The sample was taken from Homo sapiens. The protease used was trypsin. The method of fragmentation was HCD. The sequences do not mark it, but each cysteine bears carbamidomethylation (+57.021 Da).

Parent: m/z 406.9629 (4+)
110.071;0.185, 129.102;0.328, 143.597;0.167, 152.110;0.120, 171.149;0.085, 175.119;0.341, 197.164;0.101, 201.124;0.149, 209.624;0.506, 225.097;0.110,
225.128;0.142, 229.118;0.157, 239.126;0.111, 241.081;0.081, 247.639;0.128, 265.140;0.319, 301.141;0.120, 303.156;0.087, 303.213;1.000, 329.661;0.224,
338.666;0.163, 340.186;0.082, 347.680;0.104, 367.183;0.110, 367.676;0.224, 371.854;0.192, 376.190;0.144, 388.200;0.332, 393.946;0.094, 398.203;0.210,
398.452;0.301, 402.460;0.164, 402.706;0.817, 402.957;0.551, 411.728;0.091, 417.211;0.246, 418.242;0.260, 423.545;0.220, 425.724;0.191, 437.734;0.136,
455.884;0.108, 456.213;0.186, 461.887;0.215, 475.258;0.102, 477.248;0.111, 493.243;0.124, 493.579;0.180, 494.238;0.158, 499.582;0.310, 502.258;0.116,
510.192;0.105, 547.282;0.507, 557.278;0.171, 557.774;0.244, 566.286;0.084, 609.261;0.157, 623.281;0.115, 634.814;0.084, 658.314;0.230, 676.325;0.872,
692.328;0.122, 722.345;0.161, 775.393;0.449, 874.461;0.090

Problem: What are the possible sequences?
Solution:
* KLN[Deamidated]HQEVVEEDKR | 0.99

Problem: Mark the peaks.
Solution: y2 at 303.21, y5 at 676.33, prec-NH3++++ at 402.71, prec-NH3++++ M+1 at 402.96, y4 at 547.28, y3++ at 209.62, y6 at 775.39, y1 at 175.12, y6++ at 388.20, y4-H2O++ at 265.14, y12+++ at 499.58, y3 at 418.24, b7-NH3++ at 417.21, y9-NH3++ at 557.77, y5-H2O at 658.31, b6-NH3++ at 367.68, y5-H2O++ at 329.66, y10+++ at 423.55, y11+++ at 461.89, b7++ at 425.72, imm H at 110.07, y9-H2O++ at 557.28, y2-NH3++ at 143.60, prec-H2O++++ at 402.46, y5++ at 338.67, int(LN[Deamidated]HQ) at 494.24, int(LN[Deamidated]) at 229.12, int(LN[Deamidated]-CO) at 201.12, b6++ at 376.19, y7++ at 437.73, b4++ at 247.64, y11++ at 692.33, y2++ at 152.11, y8++ at 502.26, b4-NH3 at 477.25, b4-NH3++ at 239.13, b6-H2O++ at 367.18, int(N[Deamidated]HQE) at 510.19, b8++ at 475.26, y7 at 874.46, b5-NH3++ at 303.16, y9++ at 566.29, y10++ at 634.81, b3-NH3 at 340.19

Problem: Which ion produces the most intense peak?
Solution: m/z 303.213 = y2; the last 2 residues (KR), charge 1+.

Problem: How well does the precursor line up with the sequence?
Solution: The m/z calculates to 406.9627, so the error is +0.5 ppm.

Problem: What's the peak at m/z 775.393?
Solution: m/z 775.393 = y6; the last 6 residues (VEEDKR), charge 1+.